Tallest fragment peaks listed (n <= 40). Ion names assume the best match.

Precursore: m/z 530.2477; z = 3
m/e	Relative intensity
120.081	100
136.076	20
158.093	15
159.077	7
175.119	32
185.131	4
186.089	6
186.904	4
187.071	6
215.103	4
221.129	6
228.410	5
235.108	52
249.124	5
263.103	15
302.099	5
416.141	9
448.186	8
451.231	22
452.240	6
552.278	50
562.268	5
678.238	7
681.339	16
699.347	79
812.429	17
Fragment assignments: 175.119 (y1 +R), 451.231 (y3 +FE), 552.278 (y4 +T), 699.347 (y5 +F), 812.429 (y6 +I), 263.103 (b2 +DF), 448.186 (b4 +NA), 678.238 (b6 +DD), 158.093 (y1-NH3), 681.339 (y5-H2O), 235.108 (a2), 159.077 (AD-CO internal), 186.089 (NA internal), 187.071 (AD internal), 215.103 (DV internal), 221.129 (FT-CO internal), 249.124 (FT internal), 302.099 (ADD internal), 416.141 (NADD internal), 120.081 (immonium F)
Ranking:
* DFNADDVIFTFER (99%)
Monoisotopic mass: 1587.7205 Da
Precursor mass error: +0.5 ppm
Bonds covered: 8 of 12
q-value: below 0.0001
Organism: Paracoccus denitrificans
Observed mass: 1587.721 Da

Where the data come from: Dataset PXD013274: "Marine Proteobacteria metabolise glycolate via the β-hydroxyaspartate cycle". This sample is of Paracoccus denitrificans PD1222 origin. Sample details: strain: PD1222; material: cells; time: mid-exponential phase; extract: SDS lysate, tryptic peptides (SP3). Digest: trypsin. Run on Q Exactive.